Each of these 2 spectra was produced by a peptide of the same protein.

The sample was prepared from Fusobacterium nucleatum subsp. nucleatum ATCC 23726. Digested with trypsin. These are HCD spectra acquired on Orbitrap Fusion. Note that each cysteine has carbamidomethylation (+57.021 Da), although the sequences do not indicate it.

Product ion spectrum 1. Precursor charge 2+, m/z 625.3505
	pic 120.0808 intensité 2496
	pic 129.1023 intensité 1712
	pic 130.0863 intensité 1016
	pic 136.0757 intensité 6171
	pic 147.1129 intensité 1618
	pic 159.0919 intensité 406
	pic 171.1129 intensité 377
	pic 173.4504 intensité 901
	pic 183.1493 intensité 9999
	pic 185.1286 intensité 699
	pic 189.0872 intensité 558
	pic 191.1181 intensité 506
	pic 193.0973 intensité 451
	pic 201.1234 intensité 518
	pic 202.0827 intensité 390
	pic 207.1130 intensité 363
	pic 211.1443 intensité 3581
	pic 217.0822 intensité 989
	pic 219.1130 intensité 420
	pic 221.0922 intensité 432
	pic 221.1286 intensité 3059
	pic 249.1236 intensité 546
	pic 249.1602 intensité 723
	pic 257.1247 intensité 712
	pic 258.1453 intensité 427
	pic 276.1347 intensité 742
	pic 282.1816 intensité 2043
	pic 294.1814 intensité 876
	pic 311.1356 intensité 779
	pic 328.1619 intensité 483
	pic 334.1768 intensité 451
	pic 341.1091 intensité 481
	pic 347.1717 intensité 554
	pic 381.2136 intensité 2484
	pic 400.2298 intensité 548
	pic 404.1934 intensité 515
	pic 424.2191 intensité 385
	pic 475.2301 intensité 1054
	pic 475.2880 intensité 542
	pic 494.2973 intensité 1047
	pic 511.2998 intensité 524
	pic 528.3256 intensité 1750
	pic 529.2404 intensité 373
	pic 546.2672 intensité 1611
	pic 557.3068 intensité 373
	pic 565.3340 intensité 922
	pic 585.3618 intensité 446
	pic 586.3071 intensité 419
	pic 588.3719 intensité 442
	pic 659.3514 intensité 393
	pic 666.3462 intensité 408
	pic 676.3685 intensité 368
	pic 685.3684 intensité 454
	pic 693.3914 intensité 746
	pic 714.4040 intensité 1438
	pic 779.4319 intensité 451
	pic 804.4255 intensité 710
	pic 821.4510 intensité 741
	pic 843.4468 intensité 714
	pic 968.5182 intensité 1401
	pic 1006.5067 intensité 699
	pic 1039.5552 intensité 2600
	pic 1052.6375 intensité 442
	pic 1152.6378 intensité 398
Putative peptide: PIAFQQAISFK
Reliability: 0.99
Runners-up: none close
Interpreted peaks: {"F immonium": 120.0808, "y1-H2O": 129.1023, "y1-NH3": 130.0863, "y1": 147.1129, "a2": 183.1493, "int IA": 185.1286, "int AF-CO": 191.1181, "int IS": 201.1234, "b2": 211.1443, "int AF": 219.1130, "int QQ": 257.1247, "int FQ": 276.1347, "b3": 282.1816, "y2": 294.1814, "int QQA": 328.1619, "int AFQ": 347.1717, "y3": 381.2136, "int FQQ": 404.1934, "int AFQQ": 475.2301, "y4": 494.2973, "b5": 557.3068, "y5": 565.3340, "y6-NH3": 676.3685, "b6": 685.3684, "y6": 693.3914, "y7-NH3": 804.4255, "y7": 821.4510, "y8": 968.5182, "y9": 1039.5552, "y10": 1152.6378}

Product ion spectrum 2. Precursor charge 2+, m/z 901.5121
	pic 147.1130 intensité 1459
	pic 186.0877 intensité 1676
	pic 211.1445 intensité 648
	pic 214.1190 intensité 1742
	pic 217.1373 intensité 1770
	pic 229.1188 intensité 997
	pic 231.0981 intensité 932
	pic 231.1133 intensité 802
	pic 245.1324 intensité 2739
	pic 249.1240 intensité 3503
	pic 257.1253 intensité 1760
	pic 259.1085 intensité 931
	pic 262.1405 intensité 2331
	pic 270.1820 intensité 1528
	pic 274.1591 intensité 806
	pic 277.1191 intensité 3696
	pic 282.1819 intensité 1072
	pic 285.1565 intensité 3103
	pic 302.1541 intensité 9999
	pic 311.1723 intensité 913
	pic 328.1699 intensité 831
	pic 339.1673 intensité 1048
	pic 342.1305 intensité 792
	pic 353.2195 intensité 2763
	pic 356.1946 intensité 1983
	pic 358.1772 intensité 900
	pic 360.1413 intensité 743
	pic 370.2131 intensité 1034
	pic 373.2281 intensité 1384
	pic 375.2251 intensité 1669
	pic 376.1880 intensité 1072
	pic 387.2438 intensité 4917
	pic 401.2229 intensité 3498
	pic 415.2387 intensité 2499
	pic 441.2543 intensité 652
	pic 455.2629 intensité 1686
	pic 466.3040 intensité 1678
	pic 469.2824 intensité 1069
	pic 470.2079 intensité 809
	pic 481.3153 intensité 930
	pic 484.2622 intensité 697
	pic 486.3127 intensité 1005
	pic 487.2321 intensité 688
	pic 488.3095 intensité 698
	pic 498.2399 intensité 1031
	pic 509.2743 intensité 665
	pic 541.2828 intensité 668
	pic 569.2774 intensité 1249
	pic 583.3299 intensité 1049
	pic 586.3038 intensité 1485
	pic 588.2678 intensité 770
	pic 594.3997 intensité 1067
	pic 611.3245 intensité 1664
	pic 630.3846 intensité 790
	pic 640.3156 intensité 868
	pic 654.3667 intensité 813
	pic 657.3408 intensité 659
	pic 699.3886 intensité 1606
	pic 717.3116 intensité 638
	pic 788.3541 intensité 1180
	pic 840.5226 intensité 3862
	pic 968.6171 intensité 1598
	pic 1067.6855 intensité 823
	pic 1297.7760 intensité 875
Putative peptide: EFVETEVKPIAAILDK
Reliability: 0.90
Runners-up: none close
Interpreted peaks: {"y1": 147.1130, "a2": 249.1240, "b2-H2O": 259.1085, "y2": 262.1405, "b2": 277.1191, "int PIA": 282.1819, "int ETE-H2O": 342.1305, "int PIAA": 353.2195, "b3-H2O": 358.1772, "int ETE": 360.1413, "y3": 375.2251, "b3": 376.1880, "int PIAAI": 466.3040, "y4": 488.3095, "b5-H2O": 588.2678, "y6": 630.3846, "b6-H2O": 717.3116, "y8": 840.5226, "y9": 968.6171, "y10": 1067.6855, "y12": 1297.7760}

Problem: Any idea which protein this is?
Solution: Rubredoxin (bcd, D5RDA0).

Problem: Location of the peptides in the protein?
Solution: EFVETEVKPIAAILDK (18-33), PIAFQQAISFK (274-284).

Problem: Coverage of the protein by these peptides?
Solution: Sequence coverage: 27/636 residues, 4%.